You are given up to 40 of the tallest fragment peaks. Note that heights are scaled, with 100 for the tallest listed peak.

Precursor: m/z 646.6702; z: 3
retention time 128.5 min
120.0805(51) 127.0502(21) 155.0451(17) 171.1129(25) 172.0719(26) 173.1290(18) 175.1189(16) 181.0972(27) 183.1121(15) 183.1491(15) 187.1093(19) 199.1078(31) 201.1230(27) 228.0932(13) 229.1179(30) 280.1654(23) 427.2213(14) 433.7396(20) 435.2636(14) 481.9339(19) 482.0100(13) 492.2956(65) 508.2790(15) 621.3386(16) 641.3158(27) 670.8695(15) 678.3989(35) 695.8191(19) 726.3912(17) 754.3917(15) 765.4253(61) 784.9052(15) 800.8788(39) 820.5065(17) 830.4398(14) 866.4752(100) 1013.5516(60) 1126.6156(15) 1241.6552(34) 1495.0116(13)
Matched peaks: 175.1189 (y1) | 435.2636 (y3) | 492.2956 (y4) | 678.3989 (y5) | 765.4253 (y6) | 866.4752 (y7) | 433.7396 (y7++) | 1013.5516 (y8) | 1126.6156 (y9) | 1241.6552 (y10) | 621.3386 (y10++) | 670.8695 (y11++) | 784.9052 (y13++) | 172.0719 (b2) | 726.3912 (y12-H2O++) | 155.0451 (b2-NH3) | 171.1129 (int(GL)) | 173.1290 (int(TV-CO)) | 181.0972 (int(PT-H2O)) | 183.1121 (int(TV-H2O)) | 199.1078 (int(PT)) | 201.1230 (int(TV)) | 229.1179 (int(VE)) | 427.2213 (int(PTVE)) | 641.3158 (int(PTVEVD)) | 120.0805 (immonium F)
ID: GNPTVEVDLFTSK(cm)GLFR (75%)
Measured neutral mass: 1936.989 Da

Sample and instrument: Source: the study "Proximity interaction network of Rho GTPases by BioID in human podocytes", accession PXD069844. Sample from Homo sapiens. Recorded for this sample: material: immortalized podocytes, streptavidin pulldown. Proteolytic enzyme: trypsin. The instrument was Orbitrap Fusion.